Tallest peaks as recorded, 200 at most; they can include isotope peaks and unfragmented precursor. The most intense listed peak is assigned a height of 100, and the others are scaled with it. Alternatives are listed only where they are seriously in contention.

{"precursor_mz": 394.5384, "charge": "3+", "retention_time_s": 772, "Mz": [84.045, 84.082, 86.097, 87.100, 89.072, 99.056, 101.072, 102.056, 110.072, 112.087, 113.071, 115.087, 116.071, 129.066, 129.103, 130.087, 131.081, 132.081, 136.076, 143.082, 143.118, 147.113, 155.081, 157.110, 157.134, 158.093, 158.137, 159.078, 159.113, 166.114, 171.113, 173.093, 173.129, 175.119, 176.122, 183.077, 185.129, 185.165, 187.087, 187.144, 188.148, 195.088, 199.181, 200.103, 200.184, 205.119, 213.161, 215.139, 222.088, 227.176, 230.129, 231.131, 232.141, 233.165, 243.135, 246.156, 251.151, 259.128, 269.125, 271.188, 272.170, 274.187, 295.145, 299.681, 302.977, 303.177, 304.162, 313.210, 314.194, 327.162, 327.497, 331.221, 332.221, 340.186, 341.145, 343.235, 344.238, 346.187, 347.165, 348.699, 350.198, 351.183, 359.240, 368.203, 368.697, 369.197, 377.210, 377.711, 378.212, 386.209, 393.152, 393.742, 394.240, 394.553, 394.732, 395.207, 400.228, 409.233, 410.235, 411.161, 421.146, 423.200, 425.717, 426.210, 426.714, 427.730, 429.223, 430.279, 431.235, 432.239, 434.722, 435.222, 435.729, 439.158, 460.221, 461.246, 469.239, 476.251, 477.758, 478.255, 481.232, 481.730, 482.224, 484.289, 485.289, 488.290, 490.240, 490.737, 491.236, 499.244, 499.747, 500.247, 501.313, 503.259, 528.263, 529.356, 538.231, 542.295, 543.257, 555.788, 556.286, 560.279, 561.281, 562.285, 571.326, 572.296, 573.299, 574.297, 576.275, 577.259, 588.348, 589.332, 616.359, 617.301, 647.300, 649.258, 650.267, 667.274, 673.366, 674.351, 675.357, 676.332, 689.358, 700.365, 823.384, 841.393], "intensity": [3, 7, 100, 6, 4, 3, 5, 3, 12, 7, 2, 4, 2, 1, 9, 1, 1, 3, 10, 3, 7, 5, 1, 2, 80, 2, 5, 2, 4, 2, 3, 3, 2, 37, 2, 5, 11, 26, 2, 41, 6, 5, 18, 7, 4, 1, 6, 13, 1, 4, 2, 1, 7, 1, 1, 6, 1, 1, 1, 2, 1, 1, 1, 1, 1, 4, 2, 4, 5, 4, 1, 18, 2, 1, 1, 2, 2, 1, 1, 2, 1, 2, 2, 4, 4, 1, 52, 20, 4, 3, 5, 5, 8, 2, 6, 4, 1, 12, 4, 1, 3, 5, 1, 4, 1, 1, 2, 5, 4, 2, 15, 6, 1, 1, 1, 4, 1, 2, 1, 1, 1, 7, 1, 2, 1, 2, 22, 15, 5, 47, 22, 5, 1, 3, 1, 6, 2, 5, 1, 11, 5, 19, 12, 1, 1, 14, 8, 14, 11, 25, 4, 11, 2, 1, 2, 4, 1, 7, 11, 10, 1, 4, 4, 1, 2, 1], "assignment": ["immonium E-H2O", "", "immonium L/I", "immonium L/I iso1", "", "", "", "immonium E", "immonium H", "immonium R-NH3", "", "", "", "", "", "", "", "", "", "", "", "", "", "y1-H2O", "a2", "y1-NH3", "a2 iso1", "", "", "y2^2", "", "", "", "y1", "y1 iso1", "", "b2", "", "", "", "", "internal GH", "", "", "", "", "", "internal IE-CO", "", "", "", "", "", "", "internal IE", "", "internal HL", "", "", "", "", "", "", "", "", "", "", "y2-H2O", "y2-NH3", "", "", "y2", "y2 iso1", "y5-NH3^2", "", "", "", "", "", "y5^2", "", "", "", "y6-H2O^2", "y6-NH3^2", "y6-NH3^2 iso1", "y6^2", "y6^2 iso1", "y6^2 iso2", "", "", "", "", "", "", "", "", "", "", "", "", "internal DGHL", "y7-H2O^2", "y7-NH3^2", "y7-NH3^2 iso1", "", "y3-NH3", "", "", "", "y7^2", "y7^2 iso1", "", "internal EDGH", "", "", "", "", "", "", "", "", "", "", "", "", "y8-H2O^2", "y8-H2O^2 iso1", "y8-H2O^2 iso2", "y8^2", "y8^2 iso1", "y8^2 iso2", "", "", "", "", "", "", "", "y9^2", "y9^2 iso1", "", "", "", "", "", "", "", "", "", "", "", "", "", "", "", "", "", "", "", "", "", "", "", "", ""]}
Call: AIEDGHLDRR (99%)
Chemical formula: C48H80N18O17
Monoisotopic mass: 1180.5949 Da
Error: -1.3 ppm
Share of listed intensity explained: 52%
Cleavages seen: 7 of 9
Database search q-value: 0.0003
Protein match: Two component response regulator (FRAAL4532, Q0RH59)
Protein positions: 212-221
Taxon: Frankia alni
Neutral mass: 1180.593 Da
Order not fixed by the main ion series: H6-D8

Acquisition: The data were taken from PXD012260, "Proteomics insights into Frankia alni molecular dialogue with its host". The sample comes from Frankia alni ACN14a. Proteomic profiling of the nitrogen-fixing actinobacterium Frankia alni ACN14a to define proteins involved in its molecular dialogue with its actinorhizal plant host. The sample: strain: ACN14a. Digestion protease: trypsin. Instrument = Q Exactive.